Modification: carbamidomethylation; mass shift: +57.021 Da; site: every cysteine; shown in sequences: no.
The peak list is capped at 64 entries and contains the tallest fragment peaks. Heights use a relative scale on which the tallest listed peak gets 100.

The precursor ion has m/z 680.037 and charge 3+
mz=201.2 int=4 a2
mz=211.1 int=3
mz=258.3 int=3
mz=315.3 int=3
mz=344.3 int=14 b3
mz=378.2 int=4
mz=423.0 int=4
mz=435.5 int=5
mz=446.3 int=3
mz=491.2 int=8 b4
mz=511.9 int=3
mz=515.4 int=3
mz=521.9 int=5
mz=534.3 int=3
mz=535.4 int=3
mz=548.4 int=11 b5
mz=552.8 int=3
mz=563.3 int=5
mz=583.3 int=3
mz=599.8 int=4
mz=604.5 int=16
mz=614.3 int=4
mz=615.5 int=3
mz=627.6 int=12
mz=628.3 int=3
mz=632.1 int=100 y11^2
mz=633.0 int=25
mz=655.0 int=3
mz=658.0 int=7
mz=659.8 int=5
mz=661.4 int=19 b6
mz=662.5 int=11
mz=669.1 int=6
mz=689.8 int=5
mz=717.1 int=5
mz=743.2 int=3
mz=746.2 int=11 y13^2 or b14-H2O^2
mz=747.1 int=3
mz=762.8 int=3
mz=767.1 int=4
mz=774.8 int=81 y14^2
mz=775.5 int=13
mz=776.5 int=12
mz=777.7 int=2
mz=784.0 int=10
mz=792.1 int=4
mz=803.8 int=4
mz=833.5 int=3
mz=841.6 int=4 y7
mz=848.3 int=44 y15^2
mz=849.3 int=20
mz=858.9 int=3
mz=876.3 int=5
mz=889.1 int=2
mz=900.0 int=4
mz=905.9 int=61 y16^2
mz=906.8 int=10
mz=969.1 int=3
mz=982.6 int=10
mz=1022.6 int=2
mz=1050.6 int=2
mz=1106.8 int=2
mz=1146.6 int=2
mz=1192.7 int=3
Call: DLDFGLDPPARPTLLELR 99%
Molecular formula: C92H148N24O28; Calculated monoisotopic mass: 2037.0895 Da; Intensity explained: 55%; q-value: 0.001; Protein's organism: Acanthamoeba castellanii; Termini: one end was not made by the enzyme; Order not fixed by the main ion series: D1-L2, P8-R11, P12-R18

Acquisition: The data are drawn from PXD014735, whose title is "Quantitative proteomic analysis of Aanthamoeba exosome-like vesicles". The biological source of the sample is Acanthamoeba castellanii. Sample conditions: strain: ATCC 30010; material: extracellular vesicles from culture supernatant; medium: PYG medium (proteose peptone yeast extract glucose); extract: exosome-like vesicle protein, trypsin digest, desalted. Protease for the digest: trypsin. Run on LTQ Orbitrap, fragmented with CID. Fragment masses are of low resolution, good to about 0.5 m/z.